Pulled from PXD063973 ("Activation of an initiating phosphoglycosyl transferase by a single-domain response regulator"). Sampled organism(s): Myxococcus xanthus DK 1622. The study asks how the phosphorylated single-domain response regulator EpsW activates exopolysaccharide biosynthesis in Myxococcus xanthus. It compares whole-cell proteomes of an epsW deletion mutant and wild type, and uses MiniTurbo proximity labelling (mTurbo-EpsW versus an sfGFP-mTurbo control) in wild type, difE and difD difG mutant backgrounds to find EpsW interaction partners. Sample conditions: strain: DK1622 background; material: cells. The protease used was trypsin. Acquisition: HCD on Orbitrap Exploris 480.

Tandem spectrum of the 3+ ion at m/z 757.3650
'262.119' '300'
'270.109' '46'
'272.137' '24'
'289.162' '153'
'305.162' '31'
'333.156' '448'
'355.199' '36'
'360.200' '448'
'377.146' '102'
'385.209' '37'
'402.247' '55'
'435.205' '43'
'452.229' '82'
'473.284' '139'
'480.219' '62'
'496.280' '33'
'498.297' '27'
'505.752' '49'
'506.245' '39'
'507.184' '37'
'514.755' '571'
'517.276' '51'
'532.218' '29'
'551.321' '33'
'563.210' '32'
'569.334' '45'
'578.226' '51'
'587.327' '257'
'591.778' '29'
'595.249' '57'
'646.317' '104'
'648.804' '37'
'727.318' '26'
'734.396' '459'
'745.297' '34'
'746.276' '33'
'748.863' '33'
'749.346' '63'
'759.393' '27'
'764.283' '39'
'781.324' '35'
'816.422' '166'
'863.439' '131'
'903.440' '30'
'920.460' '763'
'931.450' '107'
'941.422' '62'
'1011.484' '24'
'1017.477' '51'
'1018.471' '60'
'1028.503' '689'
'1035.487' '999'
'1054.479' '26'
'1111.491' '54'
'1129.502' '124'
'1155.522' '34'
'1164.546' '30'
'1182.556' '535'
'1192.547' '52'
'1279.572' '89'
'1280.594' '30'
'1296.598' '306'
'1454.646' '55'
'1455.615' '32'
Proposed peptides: {"TSPVLADTDGDGIPDGLEDLNR": 0.99}
Mass error: +1.0 ppm | Backbone bonds with an ion: 11 of 21 | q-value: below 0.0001 | From protein: Lipoprotein (MXAN_0962, Q1DDQ0) | Protein positions: 145-166 | Taxon: Myxococcus xanthus | Neutral mass: 2269.073 Da
Explained peaks: 270.109 (PDG internal), 272.137 (y2-17), 289.162 (y2), 385.209 (b4), 402.247 (y3), 496.280 (PVLAD internal), 498.297 (b5), 505.752 (y9-18^2+), 506.245 (y9-17^2+), 514.755 (y9^2+), 517.276 (y4), 551.321 (b6-18), 569.334 (b6), 646.317 (y5), 648.804 (y12-17^2+), 816.422 (y7), 931.450 (y8), 1011.484 (y9-17), 1028.503 (y9), 1054.479 (b11-18), 1111.491 (b12-18), 1129.502 (b12), 1296.598 (y12-17)
Probable co-eluting peptide: AFNFDGEFNIANR, 2+, precursor 757.86. Ions: 333.156 (b3), 360.200 (y3), 473.284 (y4), 587.327 (y5), 595.249 (b5), 734.396 (y6), 863.439 (y7), 920.460 (y8), 1035.487 (y9), 1182.556 (y10)